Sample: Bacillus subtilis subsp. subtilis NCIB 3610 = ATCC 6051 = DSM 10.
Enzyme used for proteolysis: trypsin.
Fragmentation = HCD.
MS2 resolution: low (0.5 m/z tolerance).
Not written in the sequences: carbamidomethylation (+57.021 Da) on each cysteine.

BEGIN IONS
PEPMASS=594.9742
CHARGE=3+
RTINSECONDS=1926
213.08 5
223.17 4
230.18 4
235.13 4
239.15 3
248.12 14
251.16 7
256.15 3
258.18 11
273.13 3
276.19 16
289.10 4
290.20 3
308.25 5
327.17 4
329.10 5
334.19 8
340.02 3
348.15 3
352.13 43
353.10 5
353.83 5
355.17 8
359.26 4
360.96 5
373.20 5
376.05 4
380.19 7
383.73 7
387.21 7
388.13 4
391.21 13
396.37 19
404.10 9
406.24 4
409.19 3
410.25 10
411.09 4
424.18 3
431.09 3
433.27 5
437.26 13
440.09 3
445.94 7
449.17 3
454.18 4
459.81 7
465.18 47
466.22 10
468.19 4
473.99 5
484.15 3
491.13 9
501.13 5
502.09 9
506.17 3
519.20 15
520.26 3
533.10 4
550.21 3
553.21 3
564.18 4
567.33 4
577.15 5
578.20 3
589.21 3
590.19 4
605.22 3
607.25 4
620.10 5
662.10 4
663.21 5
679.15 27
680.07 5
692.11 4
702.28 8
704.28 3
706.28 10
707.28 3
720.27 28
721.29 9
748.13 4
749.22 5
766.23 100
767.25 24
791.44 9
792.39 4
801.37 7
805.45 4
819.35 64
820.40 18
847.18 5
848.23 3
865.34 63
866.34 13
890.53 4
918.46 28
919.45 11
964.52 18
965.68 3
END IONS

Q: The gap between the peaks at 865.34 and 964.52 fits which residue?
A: Measured gap 99.18 versus residue mass 99.07: a match to valine (V).

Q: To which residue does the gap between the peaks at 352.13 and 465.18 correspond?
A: The observed gap, 113.05, agrees with the residue mass of leucine or isoleucine (L/I), 113.08.

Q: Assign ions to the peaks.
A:
- y2-H2O, 258.18
- y2, 276.19
- b3, 352.13
- b3 M+1, 353.10
- y3, 391.21
- b8++, 410.25
- a4, 437.26
- b4, 465.18
- b4 M+1, 466.22
- y4-NH3, 502.09
- y4, 519.20
- y4 M+1, 520.26
- y5, 679.15
- y5 M+1, 680.07
- b7, 720.27
- b7 M+1, 721.29
- y6, 766.23
- y6 M+1, 767.25
- b8 or b15++, 819.35
- y7, 865.34
- y7 M+1, 866.34
- b9, 918.46
- b9 M+1, 919.45
- y8, 964.52
- y8 M+1, 965.68

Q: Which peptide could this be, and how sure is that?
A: LTHLPTGVVVSCQDEK
Confidence: very strong, 99%
Runners-up: -

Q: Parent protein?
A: Peptide chain release factor 1 (prfA, P45872), residues 244 to 259.

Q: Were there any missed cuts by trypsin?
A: Zero.

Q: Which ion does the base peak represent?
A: The peak at m/z 766.23 comes from y6, that is, the last 6 residues (SCQDEK), charge 1+.

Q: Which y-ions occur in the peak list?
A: y2, y3, y4, y5, y6, y7 and y8.